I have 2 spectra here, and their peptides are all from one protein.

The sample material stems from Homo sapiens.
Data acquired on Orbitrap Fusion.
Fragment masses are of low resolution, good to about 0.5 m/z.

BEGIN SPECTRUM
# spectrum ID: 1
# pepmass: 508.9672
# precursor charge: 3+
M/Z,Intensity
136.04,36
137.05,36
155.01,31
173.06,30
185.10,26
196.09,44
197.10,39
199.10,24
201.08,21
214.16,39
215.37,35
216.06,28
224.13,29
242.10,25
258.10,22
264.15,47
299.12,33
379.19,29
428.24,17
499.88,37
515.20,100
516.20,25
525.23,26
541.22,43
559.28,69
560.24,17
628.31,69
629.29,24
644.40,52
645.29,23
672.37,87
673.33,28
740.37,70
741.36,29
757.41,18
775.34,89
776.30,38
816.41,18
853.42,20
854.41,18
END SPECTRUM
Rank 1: PR[Label:13C(6)15N(4)]PPTLLSQEQIK[Label:13C(6)15N(2)]
Certainty: 0.99
Assigned peaks: 155.01 is y1; 199.10 is y3 2+; 525.23 is y4; 740.37 is y6; 853.42 is y7; 264.15 is b2; 559.28 is b5; 672.37 is b6; 379.19 is y3-NH3; 428.24 is b8-NH3 2+ or b8-H2O 2+; 560.24 is b5 isotope; 673.33 is b6 isotope; 741.36 is y6 isotope

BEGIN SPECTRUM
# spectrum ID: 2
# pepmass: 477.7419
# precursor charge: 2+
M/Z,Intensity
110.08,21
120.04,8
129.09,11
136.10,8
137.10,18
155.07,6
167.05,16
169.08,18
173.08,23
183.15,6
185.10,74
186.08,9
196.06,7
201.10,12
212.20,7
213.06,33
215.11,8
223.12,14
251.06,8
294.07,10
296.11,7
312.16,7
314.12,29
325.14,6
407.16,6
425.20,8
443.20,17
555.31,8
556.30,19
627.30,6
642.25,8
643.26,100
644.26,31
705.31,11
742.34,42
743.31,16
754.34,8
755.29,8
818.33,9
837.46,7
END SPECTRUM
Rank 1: DPVSIEER[Label:13C(6)15N(4)]
Certainty: 0.99
Assigned peaks: 314.12 is y2; 443.20 is y3; 556.30 is y4; 643.26 is y5; 742.34 is y6; 213.06 is b2; 312.16 is b3; 167.05 is y1-H2O; 296.11 is y2-H2O; 425.20 is y3-H2O; 196.06 is b2-NH3; 294.07 is b3-H2O; 185.10 is y1 or a2; 644.26 is y5 isotope; 743.31 is y6 isotope

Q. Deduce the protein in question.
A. Eukaryotic translation initiation factor 3 subunit B (EIF3B, P55884).

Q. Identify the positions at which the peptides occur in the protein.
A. DPVSIEER (325-332), PRPPTLLSQEQIK (706-718).

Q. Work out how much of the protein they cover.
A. 21/814 residues (3%).